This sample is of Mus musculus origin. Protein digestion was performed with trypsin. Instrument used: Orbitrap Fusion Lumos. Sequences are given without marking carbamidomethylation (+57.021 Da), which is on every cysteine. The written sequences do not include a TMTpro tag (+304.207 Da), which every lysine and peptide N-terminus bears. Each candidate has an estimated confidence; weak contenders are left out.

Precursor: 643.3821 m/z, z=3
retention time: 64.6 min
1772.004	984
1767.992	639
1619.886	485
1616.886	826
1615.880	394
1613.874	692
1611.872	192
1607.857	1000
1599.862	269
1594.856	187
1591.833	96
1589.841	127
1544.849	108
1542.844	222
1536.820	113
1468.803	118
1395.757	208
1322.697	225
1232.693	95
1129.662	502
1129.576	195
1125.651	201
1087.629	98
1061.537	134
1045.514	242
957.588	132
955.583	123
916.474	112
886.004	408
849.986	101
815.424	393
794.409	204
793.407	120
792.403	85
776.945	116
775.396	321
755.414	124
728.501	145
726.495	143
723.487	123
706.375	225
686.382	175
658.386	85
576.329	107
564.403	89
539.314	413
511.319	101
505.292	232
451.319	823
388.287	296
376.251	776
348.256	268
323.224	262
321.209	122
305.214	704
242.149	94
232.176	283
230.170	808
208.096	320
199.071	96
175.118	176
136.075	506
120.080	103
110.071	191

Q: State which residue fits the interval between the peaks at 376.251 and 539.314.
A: Gap of 163.063 observed, consistent with residue mass 163.063 for tyrosine (Y).

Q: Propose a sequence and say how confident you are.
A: AYFETEKK
Confidence in the match: 99%
Competing matches: n/a

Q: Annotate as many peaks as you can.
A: 120.080 = immonium F | 136.075 = immonium Y | 305.214 = tag ion | 348.256 = a1+ | 376.251 = b1+ | 451.319 = y1+ | 511.319 = a2+ | 539.314 = b2+ | 658.386 = a3+ | 686.382 = b3+ | 776.945 = y7++ | 815.424 = b4+ | 916.474 = b5+ | 1045.514 = b6+

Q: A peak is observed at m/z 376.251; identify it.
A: The signal at m/z 376.251 corresponds to b1+, namely the first residue (A), charge 1+.